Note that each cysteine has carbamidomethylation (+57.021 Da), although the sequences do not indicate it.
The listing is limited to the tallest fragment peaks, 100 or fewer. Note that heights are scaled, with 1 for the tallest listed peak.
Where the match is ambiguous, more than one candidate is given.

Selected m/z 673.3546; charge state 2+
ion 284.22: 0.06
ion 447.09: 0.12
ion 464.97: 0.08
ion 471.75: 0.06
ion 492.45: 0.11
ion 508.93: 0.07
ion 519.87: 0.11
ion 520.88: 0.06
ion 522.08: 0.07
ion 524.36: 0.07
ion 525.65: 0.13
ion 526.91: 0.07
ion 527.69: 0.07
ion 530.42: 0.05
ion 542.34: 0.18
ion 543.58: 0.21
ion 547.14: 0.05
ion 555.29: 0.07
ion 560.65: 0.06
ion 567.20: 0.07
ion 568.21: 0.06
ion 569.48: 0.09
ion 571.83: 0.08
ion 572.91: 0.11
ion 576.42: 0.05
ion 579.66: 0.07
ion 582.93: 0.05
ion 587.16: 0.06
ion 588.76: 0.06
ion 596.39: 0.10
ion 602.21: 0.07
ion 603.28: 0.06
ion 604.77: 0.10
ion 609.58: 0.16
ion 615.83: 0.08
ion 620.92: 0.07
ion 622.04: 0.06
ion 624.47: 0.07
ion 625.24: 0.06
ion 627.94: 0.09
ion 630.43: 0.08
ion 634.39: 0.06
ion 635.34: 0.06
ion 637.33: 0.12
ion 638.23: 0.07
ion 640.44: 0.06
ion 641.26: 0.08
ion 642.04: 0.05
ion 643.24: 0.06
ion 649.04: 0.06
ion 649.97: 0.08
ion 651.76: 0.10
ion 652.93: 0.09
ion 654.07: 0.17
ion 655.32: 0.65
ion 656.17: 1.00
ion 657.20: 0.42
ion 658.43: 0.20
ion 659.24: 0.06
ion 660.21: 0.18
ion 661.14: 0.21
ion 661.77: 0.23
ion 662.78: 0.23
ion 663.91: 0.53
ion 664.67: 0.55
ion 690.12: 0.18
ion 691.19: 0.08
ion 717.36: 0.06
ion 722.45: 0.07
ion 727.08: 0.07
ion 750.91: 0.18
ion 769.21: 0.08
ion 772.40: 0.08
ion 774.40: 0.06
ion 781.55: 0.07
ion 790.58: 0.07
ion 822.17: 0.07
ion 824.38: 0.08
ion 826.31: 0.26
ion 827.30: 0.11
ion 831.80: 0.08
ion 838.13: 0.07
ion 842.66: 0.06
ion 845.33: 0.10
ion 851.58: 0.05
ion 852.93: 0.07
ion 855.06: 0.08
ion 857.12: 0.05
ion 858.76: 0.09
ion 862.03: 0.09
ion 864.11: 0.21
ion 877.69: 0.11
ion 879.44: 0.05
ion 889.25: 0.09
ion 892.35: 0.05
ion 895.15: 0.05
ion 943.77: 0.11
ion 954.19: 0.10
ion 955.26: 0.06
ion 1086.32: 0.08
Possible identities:
  FDEQGLPADLLK	0.99
Elemental formula: C61H96N14O20 | Mass error: +1.6 ppm | Bonds covered: 3 of 11 | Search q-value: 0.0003 | Protein's organism: Ceratopteris richardii | Observed mass: 1344.695 Da | Order not shown by the fragments: F1-Q4, G5-L6, P7-L10, L11-K12
Ions assigned:
656.17  y6+
826.31  y8+
519.87  b4+
690.12  b6+
1086.32  b10+
664.67  prec-H2O++
657.20  y6+ 13C
691.19  b6+ 13C
827.30  y8+ 13C

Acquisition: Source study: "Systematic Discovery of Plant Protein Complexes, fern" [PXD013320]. The sample comes from Ceratopteris richardii. Sample details: run type: fraction series; material: frond extract; extract: native extract, size exclusion chromatography. Digestion enzyme: trypsin. Instrument | Orbitrap Fusion. Fragments were measured at unit resolution, so match them within 0.5 m/z.